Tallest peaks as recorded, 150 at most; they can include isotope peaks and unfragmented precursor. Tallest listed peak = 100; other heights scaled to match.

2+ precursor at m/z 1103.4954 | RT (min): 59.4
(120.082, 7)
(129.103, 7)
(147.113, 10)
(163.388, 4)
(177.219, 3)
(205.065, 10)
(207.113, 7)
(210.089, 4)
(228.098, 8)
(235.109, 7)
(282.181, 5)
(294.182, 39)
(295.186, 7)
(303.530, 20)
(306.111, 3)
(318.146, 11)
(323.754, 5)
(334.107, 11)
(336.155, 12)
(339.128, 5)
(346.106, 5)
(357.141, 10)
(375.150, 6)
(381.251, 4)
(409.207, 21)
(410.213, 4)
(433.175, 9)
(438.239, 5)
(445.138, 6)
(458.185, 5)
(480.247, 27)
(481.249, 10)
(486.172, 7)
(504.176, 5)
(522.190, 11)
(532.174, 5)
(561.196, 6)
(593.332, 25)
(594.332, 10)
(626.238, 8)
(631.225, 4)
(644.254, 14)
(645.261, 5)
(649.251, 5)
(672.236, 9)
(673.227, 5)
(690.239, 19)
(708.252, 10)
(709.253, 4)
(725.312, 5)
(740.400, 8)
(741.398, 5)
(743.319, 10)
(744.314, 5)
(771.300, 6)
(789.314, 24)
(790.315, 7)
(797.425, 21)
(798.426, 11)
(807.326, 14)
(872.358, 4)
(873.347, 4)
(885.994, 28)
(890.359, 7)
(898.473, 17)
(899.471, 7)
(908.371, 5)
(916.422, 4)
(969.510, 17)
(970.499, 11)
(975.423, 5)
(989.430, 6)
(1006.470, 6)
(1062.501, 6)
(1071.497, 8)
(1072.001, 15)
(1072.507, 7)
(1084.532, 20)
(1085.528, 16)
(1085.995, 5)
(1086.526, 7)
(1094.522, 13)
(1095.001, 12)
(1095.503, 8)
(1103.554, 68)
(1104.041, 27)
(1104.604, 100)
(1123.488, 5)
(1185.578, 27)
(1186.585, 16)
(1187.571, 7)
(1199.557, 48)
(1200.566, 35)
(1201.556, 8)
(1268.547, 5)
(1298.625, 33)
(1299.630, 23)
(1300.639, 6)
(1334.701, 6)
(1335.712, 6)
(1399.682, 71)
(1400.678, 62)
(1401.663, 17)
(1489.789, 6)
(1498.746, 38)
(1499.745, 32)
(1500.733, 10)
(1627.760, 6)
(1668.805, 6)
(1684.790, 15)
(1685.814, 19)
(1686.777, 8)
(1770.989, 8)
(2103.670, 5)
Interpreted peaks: 147.113 -> y1 +K, 294.182 -> y2 +F, 409.207 -> y3 +D, 480.247 -> y4 +A, 593.332 -> y5 +L, 740.400 -> y6 +F, 797.425 -> y7 +G, 898.473 -> y8 +T, 969.510 -> y9 +A, 1084.532 -> y10 +D, 1199.557 -> y11 +D, 1298.625 -> y12 +V, 1399.682 -> y13 +T, 1498.746 -> y14 +V, 1627.760 -> y15 +E, 1684.790 -> y16 +G, 916.422 -> y17²⁺ +M[+15.9949], 375.150 -> b4, 522.190 -> b5 +M[+15.9949], 708.252 -> b7 +GE, 807.326 -> b8 +V, 908.371 -> b9 +T, 129.103 -> y1-H2O, 228.098 -> b3-H2O, 357.141 -> b4-H2O, 504.176 -> b5-H2O, 561.196 -> b6-H2O, 644.254 -> b7-CH4SO, 690.239 -> b7-H2O, 743.319 -> b8-CH4SO, 789.314 -> b8-H2O, 890.359 -> b9-H2O, 989.430 -> b10-H2O, 1071.497 -> p-CH4SO²⁺, 1095.001 -> p-NH3²⁺, 205.065 -> M[+15.9949]G internal, 334.107 -> EM[+15.9949]G internal, 433.175 -> M[+15.9949]GEV internal, 120.082 -> Imm-F, 295.186 -> y2 isotope, 410.213 -> y3 isotope, 481.249 -> y4 isotope, 594.332 -> y5 isotope, 645.261 -> b7-CH4SO isotope, 709.253 -> b7 isotope, 741.398 -> y6 isotope, 790.315 -> b8-H2O isotope, 798.426 -> y7 isotope, 899.471 -> y8 isotope, 1072.001 -> p-CH4SO²⁺ isotope, 1072.507 -> p-CH4SO²⁺ 2nd isotope, 1085.528 -> y10 isotope, 1086.526 -> y10 2nd isotope, 1095.503 -> p-NH3²⁺ isotope, 1200.566 -> y11 isotope, 1299.630 -> y12 isotope, 1300.639 -> y12 2nd isotope, 1400.678 -> y13 isotope, 1499.745 -> y14 isotope
Top hit: GTSEM[+15.9949]GEVTVDDATGFLADFK
Certainty: high, 99%
Modifications: oxidation on M5; Chemical formula: C94H144N22O37S; Calculated monoisotopic mass: 2204.9783 Da; Error: -1.0 ppm; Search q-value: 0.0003; Stretches of unproven order: G1-E4

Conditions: The sample derives from Cohnella sp. Experimental condition: strain: 56 VKM B-36720; genome: JAZDQE000000000; material: culture supernatant (secretome); extract: in-gel tryptic digest. Proteolysis was carried out with trypsin. MS2 spectra: HCD, acquired on Q Exactive HF.